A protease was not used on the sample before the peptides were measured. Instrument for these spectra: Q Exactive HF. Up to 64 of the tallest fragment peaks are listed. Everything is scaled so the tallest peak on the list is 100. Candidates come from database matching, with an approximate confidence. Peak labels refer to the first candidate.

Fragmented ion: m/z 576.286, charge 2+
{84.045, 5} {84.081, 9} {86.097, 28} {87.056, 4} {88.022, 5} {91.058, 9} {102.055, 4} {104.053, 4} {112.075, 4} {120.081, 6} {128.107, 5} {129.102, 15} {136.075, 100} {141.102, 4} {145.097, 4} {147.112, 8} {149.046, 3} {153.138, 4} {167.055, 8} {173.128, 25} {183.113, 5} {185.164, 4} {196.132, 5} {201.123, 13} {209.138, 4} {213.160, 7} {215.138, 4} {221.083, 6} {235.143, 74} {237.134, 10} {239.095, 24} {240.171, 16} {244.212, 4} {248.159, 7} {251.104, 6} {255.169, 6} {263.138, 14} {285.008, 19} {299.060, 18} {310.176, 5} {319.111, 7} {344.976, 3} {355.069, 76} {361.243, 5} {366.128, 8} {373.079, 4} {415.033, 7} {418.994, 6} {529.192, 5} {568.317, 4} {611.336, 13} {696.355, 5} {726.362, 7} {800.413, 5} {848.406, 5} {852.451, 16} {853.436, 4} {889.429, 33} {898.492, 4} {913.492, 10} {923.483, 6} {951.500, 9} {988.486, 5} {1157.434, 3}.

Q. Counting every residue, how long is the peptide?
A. 9 residues.

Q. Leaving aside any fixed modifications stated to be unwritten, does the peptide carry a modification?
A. None to report.

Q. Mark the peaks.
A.
136.075: immonium Y
235.143: a2
889.429: y7
86.097: immonium L/I
129.102: y1-H2O
263.138: b2
611.336: y5
84.081: immonium K-NH3
366.128: int(YDS)
147.112: y1
726.362: y6
248.159: y2
988.486: y8
529.192: int(YDSY)
361.243: y3

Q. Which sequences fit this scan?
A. YVYDSYITK
Probability correct: 99%

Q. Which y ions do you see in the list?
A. y1, y2, y3, y5, y6, y7 and y8.

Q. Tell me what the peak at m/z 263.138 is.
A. Assignment for m/z 263.138: b2, i.e. the first 2 residues (YV), charge 1+.